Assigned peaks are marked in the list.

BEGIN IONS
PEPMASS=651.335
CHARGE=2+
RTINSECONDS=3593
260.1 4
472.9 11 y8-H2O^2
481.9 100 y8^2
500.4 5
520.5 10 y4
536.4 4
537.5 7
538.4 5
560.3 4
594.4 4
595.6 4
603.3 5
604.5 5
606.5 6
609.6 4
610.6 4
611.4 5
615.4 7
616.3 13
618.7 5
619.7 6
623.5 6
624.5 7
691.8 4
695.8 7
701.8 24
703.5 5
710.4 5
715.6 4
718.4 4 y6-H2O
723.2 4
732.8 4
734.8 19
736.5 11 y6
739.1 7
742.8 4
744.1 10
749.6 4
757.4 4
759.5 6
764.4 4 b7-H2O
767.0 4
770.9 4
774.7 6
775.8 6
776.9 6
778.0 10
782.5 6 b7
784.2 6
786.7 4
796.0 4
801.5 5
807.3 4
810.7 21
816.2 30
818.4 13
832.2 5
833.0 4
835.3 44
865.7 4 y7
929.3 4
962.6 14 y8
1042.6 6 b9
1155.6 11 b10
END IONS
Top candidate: [-17.0265]-QVEPESEFIIK
ID confidence: 99%
PTMs: cyclisation to pyroglutamate on the N-terminus
Bonds covered: 6 of 10
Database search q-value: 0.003
Protein match: Cadherin 9 (Cdh9, A0ABK0LDS0)
Location: 156-166
Taxon: Rattus norvegicus
Neutral mass: 1300.655 Da
Order not shown by the fragments: Q1-E3, S6-E7, F8-I9

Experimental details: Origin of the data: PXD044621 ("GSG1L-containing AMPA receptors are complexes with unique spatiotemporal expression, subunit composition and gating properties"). The analysed material came from Rattus norvegicus. Conditions of this sample: material: brain membranes; extract: affinity purified protein complexes, in-gel tryptic digest. The proteins underwent trypsin digestion. Data were collected on LTQ Orbitrap Elite. Fragments were measured at unit resolution, so match them within 0.5 m/z.